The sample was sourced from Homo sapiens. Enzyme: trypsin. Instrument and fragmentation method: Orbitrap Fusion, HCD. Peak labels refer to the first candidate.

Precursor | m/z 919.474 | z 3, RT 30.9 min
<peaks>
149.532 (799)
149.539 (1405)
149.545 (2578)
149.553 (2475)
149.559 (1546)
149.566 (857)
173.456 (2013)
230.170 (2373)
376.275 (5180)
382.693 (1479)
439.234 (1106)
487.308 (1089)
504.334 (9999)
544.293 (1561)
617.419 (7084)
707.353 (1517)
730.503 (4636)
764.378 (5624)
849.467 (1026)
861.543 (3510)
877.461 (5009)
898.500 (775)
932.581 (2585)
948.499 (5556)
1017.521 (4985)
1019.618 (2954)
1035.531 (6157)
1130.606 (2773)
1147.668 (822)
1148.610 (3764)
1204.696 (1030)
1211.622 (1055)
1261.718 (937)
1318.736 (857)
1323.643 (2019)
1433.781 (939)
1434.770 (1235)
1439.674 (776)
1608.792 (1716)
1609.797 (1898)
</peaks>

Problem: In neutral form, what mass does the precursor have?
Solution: The neutral mass is 2755.400 Da, from (m/z − 1.00728) × 3.

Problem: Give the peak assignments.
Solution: cleaved tag (230.170), y1 (376.275), y2-NH3 (487.308), y2 (504.334), b3 (544.293), y3 (617.419), b4 (707.353), y4 (730.503), b5 (764.378), a6 (849.467), b6 (877.461), b7 (948.499), b8-H2O (1017.521), b8 (1035.531), b9-H2O (1130.606), b9 (1148.610), y14 (1608.792), y14 isotope (1609.797)

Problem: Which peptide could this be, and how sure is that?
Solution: [TMT6plex]-QGEYGLASIC[Carbamidomethyl]NGGGGASAM[Oxidation]LIQK[TMT6plex] [very high, 98%]

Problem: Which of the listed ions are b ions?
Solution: b3, b4, b5, b6, b7, b8 and b9.

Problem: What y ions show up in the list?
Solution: y1, y2, y3, y4 and y14.

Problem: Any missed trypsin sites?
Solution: No missed sites.